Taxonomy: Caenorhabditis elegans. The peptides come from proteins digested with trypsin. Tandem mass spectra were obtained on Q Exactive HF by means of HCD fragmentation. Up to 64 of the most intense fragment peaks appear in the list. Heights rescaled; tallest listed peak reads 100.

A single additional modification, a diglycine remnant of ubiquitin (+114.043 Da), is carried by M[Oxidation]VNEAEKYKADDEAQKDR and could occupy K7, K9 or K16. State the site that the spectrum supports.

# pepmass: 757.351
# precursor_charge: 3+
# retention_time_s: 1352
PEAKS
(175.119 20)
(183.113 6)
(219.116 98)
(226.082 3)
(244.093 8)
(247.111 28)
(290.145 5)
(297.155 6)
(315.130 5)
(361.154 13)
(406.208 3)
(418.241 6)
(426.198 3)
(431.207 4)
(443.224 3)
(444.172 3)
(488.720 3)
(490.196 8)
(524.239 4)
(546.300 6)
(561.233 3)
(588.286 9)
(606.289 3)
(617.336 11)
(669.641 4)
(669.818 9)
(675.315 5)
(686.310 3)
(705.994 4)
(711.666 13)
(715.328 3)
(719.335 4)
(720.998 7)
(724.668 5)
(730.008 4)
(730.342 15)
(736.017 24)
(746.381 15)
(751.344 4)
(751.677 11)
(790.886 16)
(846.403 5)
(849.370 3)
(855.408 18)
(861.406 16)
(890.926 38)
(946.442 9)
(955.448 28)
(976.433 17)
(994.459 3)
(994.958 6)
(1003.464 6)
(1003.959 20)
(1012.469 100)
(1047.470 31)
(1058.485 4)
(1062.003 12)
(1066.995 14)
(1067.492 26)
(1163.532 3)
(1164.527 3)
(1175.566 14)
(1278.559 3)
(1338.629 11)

There is a fit between y11 2+ at 669.818, y10 at 1175.566 and y11 at 1338.629 and K7, and none between y11 2+ at 669.818, y10 at 1175.566 and y11 at 1338.629 and K9. The evidence from y7 at 861.406, y8 at 976.433 and y9 at 1047.470 fits K7 and not K16. M[Oxidation]VNEAEK[GG]YKADDEAQKDR, with K7 as the site.

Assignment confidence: 99%
Assigned peaks: y1 = 175.119 | b2-CH4SO = 183.113 | a2 = 219.116 | internal NE-H2O = 226.082 | internal NE = 244.093 | b2 = 247.111 | y2 = 290.145 | b3-CH4SO = 297.155 | internal NEA = 315.130 | b3 = 361.154 | internal K[GG]Y = 406.208 | y3 = 418.241 | b4-CH4SO = 426.198 | y7 2+ = 431.207 | internal AEK[GG] = 443.224 | internal NEAE = 444.172 | y8 2+ = 488.720 | b4 = 490.196 | y9 2+ = 524.239 | y4 = 546.300 | b5 = 561.233 | y10 2+ = 588.286 | internal AEK[GG]Y = 606.289 | y5 = 617.336 | y11 2+ = 669.818 | y16 3+ = 675.315 | parent-CH4SO 3+ = 736.017 | y6 = 746.381 | parent-H2O 3+ = 751.344 | parent-NH3 3+ = 751.677 | y12 2+ = 790.886 | y13-H2O 2+ = 846.403 | y13 2+ = 855.408 | y7 = 861.406 | y14 2+ = 890.926 | y15-H2O 2+ = 946.442 | y15 2+ = 955.448 | y8 = 976.433 | y16-H2O 2+ = 1003.464 | y16-NH3 2+ = 1003.959 | y16 2+ = 1012.469 | y9 = 1047.470 | y17 2+ = 1062.003 | y10 = 1175.566 | y11 = 1338.629